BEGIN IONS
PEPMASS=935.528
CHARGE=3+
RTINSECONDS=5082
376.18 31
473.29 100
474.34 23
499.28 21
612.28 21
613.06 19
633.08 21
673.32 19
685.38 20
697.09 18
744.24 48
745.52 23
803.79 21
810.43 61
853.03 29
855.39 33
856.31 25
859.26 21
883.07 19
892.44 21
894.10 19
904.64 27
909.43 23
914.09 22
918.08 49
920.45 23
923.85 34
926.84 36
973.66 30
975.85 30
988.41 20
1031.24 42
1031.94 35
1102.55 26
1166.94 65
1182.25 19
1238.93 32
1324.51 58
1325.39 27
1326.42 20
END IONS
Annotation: y1 (376.18), y2 (473.29), y4 (673.32), y5 (744.24), y6 (859.26), y7 (988.41), y16²⁺ (975.85), y20²⁺ (1182.25), y21²⁺ (1238.93), b3 (499.28), b4 (612.28), b6 (855.39), b11²⁺ (697.09), b15²⁺ (909.43), b16²⁺ (973.66), b17²⁺ (1031.24), b19²⁺ (1102.55), b20²⁺ (1166.94), y2 iso1 (474.34)
Possible identities: {"(+229.16)-VLGLQDTITAELVVIEDAAEPK(+229.16) with a sodium ion in place of a proton (+21.982 Da) (unlocalised)": 0.90}
Protein: Paralemmin-1 (PALM, O75781)

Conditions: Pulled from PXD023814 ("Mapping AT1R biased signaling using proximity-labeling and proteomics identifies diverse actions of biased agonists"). This one is from Homo sapiens. Experimental condition: material: cells (streptavidin-enriched proximity-labeled proteins); genotype: doxycycline-inducible AT1R-APEX overexpression; extract: biotin-streptavidin enrichment; method: TMT multiplexed labeling, Orbitrap. Digestion protease: trypsin. The method of fragmentation was CID. Fragment m/z values are accurate only to about 0.5.